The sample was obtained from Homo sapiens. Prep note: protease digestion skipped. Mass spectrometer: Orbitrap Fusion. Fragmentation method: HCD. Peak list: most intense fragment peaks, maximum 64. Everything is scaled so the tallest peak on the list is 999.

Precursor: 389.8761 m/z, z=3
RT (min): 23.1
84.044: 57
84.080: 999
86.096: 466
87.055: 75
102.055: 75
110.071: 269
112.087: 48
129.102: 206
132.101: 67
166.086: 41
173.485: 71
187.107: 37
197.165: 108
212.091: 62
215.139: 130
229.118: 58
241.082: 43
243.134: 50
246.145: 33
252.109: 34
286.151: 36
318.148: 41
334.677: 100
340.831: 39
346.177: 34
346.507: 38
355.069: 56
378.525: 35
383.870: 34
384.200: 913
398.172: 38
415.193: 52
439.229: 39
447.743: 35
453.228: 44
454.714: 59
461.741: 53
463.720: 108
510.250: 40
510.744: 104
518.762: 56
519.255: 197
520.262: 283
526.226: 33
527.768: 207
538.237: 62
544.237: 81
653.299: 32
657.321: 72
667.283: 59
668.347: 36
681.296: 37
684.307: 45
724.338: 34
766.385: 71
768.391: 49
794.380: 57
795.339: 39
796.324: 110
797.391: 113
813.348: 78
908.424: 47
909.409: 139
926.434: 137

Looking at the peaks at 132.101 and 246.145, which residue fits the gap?
Spacing 114.044 -> asparagine (N), residue mass 114.043.

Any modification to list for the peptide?
No, there is none to report.

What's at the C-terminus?
Leucine or isoleucine (L/I).

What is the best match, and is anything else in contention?
KLEEERHNL
Confidence: 0.99
Other contenders: none found

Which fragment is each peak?
imm(E-H2O) at 84.044, imm(K-NH3) at 84.080, imm(L/I) at 86.096, imm(N) at 87.055, imm(E) at 102.055, imm(H) at 110.071, imm(R-NH3) at 112.087, y1 at 132.101, internal LE-CO at 215.139, y2-NH3 at 229.118, internal LE at 243.134, y2 at 246.145, internal HN at 252.109, internal ER at 286.151, y5++ at 334.677, p-H2O+++ at 383.870, p-NH3+++ at 384.200, internal EER at 415.193, b7-NH3++ at 453.228, y7-H2O++ at 454.714, b7++ at 461.741, y7++ at 463.720, b8-NH3++ at 510.250, b8++ at 518.762, y8++ at 520.262, internal EEER at 544.237, y5 at 668.347, b6-NH3 at 768.391, y6 at 797.391, y7-H2O at 908.424, y7-NH3 at 909.409, y7 at 926.434

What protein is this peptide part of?
Splicing factor 1 (SF1, Q15637), residues 104 to 112.